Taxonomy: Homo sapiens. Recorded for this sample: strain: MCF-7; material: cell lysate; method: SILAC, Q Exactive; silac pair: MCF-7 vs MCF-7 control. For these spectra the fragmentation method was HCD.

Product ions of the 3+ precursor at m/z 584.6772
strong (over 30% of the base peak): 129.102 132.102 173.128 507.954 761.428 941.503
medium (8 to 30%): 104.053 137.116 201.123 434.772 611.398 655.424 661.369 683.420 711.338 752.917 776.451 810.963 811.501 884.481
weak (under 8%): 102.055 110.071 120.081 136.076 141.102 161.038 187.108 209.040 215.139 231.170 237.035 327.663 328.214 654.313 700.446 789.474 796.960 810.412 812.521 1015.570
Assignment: SIIRNVKGPVREGDVL
Match confidence: fairly confident
Mods: none
Molecular formula: C76H134N24O23
Theoretical neutral mass: 1751.0054 Da
Error: +2.5 ppm
Share of listed intensity explained: 53%
Protein: Small ribosomal subunit protein eS28 (RPS28, P62857)
Observed mass: 1751.010 Da
Stretches of unproven order: S1-I2, I3-V6, P9-D14
Fragment matches:
102.055 → imm E
132.102 → y(1)
173.128 → a(2)
201.123 → b(2)
231.170 → y(2)
434.772 → b(8)++
655.424 → a(6)
683.420 → b(6)
752.917 → b(14)-NH3++
761.428 → b(14)++
776.451 → y(14)++
810.963 → b(15)++
884.481 → y(8)
941.503 → y(9)